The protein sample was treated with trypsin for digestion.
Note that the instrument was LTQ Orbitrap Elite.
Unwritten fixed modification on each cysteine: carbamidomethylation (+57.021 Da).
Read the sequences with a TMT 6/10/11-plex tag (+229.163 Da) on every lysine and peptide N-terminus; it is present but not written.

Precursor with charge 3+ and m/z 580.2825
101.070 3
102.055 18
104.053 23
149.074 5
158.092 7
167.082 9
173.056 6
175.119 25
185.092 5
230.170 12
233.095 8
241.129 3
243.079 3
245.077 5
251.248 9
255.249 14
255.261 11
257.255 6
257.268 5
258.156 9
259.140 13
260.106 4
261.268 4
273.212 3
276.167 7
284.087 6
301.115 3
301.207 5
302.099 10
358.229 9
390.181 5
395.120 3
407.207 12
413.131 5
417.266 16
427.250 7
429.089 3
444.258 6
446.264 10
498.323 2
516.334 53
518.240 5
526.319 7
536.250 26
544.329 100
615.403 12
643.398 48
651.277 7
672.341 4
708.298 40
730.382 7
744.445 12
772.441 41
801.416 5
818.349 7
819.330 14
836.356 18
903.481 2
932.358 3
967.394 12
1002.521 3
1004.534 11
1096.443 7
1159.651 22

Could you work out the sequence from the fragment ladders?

The uncharged mass of the precursor at m/z 580.2825 (3+) is 1737.826 Da.

With water plus a proton (19.018) as the starting point, the y ladder from the C-terminus reads:
y1 175.119: +156.101 = R
y2 276.167: +101.048 = T
y3 407.207: +131.040 = M
y4 536.250: +129.043 = E
y5 651.277: +115.027 = D
y6 708.298: +57.021 = G
y7 836.356: +128.058 = Q
y8 967.394: +131.038 = M
y9 1096.443: +129.049 = E
Gap from the last y ion to MH+: 642.39 = unidentified residues

Series: b; read from: N-terminus; start: a proton (1.007):
b1 301.207: +300.200 = A with the terminal +229.16
b2 358.229: +57.022 = G
b4 544.329: +186.100 = a gap that may be S + V (this step gives no order)
b5 643.398: +99.069 = V
b6 772.441: +129.043 = E
b7 903.481: +131.040 = M

Result: AG<gap 186.100>VEMQGDEMTR, incomplete where a mass is shown.

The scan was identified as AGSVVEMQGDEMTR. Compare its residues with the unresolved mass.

Gap 186.100 -> SV (186.100)
Its calculated mass is 1737.823 Da, and the precursor gives 1737.826.

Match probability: 99%
Fragment matches: 101.070 = immonium Q, 102.055 = immonium E, 104.053 = immonium M, 158.092 = y1-NH3, 173.056 = internal GD, 175.119 = y1, 230.170 = whole tag, 233.095 = internal MT, 245.077 = internal DE, 258.156 = y2-H2O, 259.140 = y2-NH3, 260.106 = internal MQ, 273.212 = a1, 276.167 = y2, 284.087 = internal GDE-H2O, 301.115 = internal QGD, 301.207 = b1, 302.099 = internal GDE, 358.229 = b2, 390.181 = y3-NH3, 407.207 = y3, 417.266 = a3, 427.250 = b3-H2O, 516.334 = a4, 518.240 = y4-H2O, 526.319 = b4-H2O, 536.250 = y4, 544.329 = b4, 615.403 = a5, 643.398 = b5, 651.277 = y5, 708.298 = y6, 744.445 = a6, 772.441 = b6, 818.349 = y7-H2O, 819.330 = y7-NH3, 836.356 = y7, 903.481 = b7, 967.394 = y8, 1096.443 = y9